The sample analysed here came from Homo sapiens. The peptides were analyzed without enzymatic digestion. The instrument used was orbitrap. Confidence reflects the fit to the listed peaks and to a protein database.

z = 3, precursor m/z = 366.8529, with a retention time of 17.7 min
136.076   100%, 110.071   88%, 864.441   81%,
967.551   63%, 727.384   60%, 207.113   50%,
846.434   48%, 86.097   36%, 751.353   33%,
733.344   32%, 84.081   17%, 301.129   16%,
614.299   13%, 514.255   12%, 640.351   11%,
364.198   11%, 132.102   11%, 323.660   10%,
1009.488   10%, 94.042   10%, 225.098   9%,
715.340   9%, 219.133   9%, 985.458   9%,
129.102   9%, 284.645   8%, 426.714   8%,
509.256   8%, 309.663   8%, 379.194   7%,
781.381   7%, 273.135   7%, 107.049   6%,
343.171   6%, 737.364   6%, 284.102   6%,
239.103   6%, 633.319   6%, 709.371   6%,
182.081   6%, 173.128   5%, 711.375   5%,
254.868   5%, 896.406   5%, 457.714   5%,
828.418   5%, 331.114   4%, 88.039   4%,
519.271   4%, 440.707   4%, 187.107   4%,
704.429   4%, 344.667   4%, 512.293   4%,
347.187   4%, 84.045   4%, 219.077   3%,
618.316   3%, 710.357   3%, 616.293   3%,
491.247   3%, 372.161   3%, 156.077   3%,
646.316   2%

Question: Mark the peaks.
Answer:
- 132.102: y1
- 219.133: y2
- 512.293: y4
- 640.351: y5
- 727.384: y6
- 364.198: y6^2
- 864.441: y7
- 514.255: y8^2
- 343.171: y8^3
- 372.161: b3
- 440.707: b7^2
- 709.371: y6-H2O
- 710.357: y6-NH3
- 846.434: y7-H2O
- 1009.488: y8-H2O
- 207.113: a2
- 225.098: internal HS
- 273.135: internal YH-CO
- 301.129: internal YH
- 509.256: internal HSQR
- 84.045: immonium Q-NH3
- 86.097: immonium L/I
- 110.071: immonium H
- 136.076: immonium Y

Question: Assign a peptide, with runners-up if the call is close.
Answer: AYHSQRHSL
Confidence: firm, 99%